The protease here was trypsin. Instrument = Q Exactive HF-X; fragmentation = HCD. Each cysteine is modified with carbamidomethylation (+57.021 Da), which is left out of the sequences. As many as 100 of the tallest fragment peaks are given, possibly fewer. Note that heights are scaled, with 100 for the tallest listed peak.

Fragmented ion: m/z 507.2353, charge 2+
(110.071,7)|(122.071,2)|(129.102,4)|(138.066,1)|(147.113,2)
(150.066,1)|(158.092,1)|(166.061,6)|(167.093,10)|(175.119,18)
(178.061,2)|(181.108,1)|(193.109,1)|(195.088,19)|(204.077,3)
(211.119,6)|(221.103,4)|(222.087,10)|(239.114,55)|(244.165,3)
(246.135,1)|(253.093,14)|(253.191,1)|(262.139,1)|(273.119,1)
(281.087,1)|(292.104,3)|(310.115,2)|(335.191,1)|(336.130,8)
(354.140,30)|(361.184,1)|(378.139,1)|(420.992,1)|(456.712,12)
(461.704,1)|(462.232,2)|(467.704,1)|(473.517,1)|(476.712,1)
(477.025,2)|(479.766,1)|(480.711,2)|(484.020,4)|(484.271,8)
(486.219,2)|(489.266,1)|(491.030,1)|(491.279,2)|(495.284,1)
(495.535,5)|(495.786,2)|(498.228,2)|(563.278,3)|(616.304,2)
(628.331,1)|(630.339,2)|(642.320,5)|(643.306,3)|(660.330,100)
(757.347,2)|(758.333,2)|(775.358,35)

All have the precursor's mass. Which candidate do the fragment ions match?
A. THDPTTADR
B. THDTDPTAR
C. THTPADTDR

A
Count of matched b and y ions: 9 for A, 6 for B and 4 for C.

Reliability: firm
Labelled peaks:
- imm H, 110.071
- y1-NH3, 158.092
- y1, 175.119
- a2, 211.119
- b2-H2O, 221.103
- b2, 239.114
- int. HD, 253.093
- y2-NH3, 273.119
- b3-H2O, 336.130
- b3, 354.140
- y3, 361.184
- y8(2+), 456.712
- y4, 462.232
- int. PTTAD, 486.219
- precursor-H2O(2+), 498.228
- y5, 563.278
- y6-H2O, 642.320
- y6-NH3, 643.306
- y6, 660.330
- y7-H2O, 757.347
- y7-NH3, 758.333
- y7, 775.358